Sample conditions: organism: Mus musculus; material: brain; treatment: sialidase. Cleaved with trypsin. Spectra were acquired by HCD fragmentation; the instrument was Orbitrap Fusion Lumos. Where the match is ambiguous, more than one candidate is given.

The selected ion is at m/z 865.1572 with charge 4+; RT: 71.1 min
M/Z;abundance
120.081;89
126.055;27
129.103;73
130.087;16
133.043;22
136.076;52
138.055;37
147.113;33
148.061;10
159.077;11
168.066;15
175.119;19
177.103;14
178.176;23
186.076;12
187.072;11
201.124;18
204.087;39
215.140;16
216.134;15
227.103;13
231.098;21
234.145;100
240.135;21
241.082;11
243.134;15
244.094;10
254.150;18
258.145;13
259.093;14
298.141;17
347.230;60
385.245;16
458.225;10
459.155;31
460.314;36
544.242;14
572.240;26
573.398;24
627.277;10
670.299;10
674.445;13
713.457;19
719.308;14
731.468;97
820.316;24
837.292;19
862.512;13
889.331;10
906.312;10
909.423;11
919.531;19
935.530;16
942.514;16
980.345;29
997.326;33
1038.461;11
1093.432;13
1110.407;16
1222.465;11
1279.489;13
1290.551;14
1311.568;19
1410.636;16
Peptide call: KEAESC(+57.02)DC(+57.02)LQ(+0.98)GFQ(+0.98)LTHSLGGGTGSGM(+15.99)GTLLISK
Chance of being right: 40%
Close rivals: KEAESC(+57.02)DC(+57.02)LQ(+0.98)GFQ(+0.98)LTHSLGGGTGSGM(+15.99)GTLLLSK - 40%; KEAESC(+57.02)DC(+57.02)LQ(+0.98)GFQLTHSLGGGTGSGM(+15.99)GTLLISK as its M+1 isotope - 10%; KEAESC(+57.02)DC(+57.02)LQ(+0.98)GFQ(+0.98)LTH(+15.99)SLGGGTGSGMGTLLISK - 5%
Measured neutral mass: 3456.600 Da
Fragment assignments (best match): 120.081 [imm. F], 129.103 [y1-18], 130.087 [y1-17], 133.043 [imm. C(cam)], 147.113 [y1], 159.077 [int GT], 187.072 [int Q(+0.98)G], 201.124 [int SL], 215.140 [int LT], 216.134 [y2-18], 234.145 [y2], 240.135 [b2-18], 243.134 [int LQ(+0.98)], 258.145 [b2], 347.230 [y3], 385.245 [int GTLL], 458.225 [b4], 460.314 [y4], 573.398 [y5], 674.445 [y6], 713.457 [y7-18], 731.468 [y7], 820.316 [b7], 935.530 [y9], 980.345 [b8], 1093.432 [b9], 1222.465 [b10], 1279.489 [b11], 1290.551 [b25^2]